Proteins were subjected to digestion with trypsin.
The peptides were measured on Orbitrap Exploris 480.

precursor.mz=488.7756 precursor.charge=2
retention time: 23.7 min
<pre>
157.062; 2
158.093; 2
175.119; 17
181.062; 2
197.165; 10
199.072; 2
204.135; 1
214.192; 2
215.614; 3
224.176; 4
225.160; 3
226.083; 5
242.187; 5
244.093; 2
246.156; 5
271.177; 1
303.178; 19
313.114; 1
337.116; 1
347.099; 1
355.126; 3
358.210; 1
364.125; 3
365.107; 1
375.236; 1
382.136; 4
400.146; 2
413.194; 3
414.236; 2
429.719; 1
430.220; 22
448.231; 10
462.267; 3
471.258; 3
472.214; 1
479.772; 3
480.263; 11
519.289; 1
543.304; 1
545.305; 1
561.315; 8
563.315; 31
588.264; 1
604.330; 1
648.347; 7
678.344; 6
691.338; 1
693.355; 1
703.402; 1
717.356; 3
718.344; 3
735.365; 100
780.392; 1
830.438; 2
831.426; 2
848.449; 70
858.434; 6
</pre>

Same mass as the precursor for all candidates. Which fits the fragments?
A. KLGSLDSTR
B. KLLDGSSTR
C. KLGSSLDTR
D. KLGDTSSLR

Option: D; peptide: KLGDTSSLR. The b and y ion matches total 5 for A, 4 for B, 5 for C and 9 for D.

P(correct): 99%
Assigned peaks: y7 (735.365); y8 (848.449); y5 (563.315); y1 (175.119); prec-NH3^2 (480.263); y6 (678.344); b2 (242.187); b2-H2O (224.176); y7-H2O (717.356); y4 (462.267); b2-NH3 (225.160); y7-NH3 (718.344); prec-H2O^2 (479.772); b4 (414.236); y1-NH3 (158.093); a2 (214.192); y8-NH3 (831.426); y8-H2O (830.438); y3 (375.236); y2-NH3 (271.177); y3-NH3 (358.210); y5-H2O (545.305)